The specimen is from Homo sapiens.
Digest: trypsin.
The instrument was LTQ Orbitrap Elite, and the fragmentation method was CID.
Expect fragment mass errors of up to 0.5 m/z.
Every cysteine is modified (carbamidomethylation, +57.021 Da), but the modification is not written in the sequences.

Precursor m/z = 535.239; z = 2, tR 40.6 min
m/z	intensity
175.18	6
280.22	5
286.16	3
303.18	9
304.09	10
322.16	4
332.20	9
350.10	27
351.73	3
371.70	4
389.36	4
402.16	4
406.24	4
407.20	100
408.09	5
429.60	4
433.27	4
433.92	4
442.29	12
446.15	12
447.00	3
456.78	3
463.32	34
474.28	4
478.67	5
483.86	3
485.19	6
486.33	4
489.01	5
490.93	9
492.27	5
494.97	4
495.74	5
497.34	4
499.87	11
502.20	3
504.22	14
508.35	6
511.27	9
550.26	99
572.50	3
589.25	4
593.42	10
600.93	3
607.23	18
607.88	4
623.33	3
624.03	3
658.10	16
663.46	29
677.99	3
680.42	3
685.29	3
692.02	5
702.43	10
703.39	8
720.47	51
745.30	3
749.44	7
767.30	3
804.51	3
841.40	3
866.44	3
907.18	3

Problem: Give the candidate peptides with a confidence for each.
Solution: [Formyl]-GTYGLSCQR
Confidence: very likely, 90%

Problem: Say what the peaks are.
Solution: 175.18 y1 +R | 303.18 y2 +Q | 463.32 y3 +C | 550.26 y4 +S | 663.46 y5 +L | 720.47 y6 +G | 442.29 y7++ +Y | 350.10 b3 +[Formyl]-GTY | 407.20 b4 +G | 607.23 b6 +LS | 767.30 b7 +C | 286.16 y2-NH3 | 446.15 y3-NH3 | 702.43 y6-H2O | 866.44 y7-NH3 | 502.20 b5-H2O | 589.25 b6-H2O | 749.44 b7-H2O | 322.16 a3 | 332.20 b3-H2O or y5++ | 408.09 b4 isotope | 447.00 y3-NH3 isotope

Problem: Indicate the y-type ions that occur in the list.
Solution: y1, y2, y3, y4, y5, y6 and y7.

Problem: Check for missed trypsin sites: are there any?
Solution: Zero.

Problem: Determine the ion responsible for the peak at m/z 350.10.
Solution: The m/z 350.10 peak is b3, meaning the first 3 residues (GTY), charge 1+.